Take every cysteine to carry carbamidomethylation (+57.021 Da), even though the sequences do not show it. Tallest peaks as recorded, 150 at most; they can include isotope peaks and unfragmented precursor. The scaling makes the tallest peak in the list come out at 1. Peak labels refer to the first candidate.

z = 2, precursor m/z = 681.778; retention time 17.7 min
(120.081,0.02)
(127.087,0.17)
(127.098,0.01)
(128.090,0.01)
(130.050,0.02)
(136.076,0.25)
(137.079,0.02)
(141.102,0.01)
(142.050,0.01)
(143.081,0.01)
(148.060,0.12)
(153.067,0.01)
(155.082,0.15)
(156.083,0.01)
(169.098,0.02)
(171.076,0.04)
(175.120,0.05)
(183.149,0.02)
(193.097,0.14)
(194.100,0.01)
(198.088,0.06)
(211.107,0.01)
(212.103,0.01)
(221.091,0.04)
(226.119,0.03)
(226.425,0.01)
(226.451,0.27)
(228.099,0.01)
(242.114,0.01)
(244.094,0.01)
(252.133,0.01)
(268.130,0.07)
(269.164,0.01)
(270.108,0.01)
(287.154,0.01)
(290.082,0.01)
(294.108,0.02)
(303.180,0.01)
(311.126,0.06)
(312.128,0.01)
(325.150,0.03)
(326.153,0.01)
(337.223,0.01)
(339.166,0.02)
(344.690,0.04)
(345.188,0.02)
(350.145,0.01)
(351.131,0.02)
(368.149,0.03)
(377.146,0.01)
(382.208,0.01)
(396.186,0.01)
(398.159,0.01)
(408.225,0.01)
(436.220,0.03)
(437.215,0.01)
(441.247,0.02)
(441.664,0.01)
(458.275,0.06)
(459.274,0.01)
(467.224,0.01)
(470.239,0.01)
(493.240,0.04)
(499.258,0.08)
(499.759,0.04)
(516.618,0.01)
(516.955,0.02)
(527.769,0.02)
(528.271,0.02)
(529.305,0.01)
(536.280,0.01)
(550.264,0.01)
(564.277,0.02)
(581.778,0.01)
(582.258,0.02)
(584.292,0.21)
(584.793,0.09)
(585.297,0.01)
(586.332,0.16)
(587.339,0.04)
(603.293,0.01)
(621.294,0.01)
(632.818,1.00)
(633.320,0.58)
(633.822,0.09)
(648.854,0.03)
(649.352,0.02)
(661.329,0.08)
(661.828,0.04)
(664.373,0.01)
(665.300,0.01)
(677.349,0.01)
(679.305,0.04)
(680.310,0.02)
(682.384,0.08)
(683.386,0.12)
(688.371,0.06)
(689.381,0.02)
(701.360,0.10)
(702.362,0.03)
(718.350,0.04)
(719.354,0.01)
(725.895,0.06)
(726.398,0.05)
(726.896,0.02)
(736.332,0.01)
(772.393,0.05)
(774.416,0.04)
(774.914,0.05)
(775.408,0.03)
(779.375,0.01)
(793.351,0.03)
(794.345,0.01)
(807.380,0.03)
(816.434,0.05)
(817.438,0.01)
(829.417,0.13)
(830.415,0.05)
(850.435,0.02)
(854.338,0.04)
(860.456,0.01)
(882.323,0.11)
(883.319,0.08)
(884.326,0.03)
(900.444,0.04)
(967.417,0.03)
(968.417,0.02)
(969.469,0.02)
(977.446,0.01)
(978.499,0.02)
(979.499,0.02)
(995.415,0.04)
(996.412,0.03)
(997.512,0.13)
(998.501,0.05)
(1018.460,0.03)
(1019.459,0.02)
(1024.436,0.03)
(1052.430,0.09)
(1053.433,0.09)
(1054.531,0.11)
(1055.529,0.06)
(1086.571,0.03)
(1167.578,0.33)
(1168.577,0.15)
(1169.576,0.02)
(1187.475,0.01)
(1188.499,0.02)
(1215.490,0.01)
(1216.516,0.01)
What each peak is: 148.060 -> y1 +E; 311.126 -> y2 +Y; 436.220 -> b4; 564.277 -> b5 +Q; 679.305 -> b6 +D; 1052.430 -> b9 +M[Oxidation]PE; 1215.490 -> b10 +Y; 130.050 -> y1-H2O; 408.225 -> a4; 536.280 -> a5; 1024.436 -> a9; 136.076 -> Imm-Y; 137.079 -> Imm-Y iso1; 312.128 -> y2 iso1; 680.310 -> b6 iso1; 1053.433 -> b9 iso1
Best match: KSGYQDM[Oxidation]PEYE - unlikely, 35% / KSGYQDMP[Oxidation]EYE - unlikely, 10%
Localization is not certain.

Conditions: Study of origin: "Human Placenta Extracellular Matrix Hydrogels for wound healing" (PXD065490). Origin (species): Homo sapiens. Sample details: material: decellularized placental extracellular matrix. For digestion, trypsin was used. Instrument of acquisition: Orbitrap Exploris 480.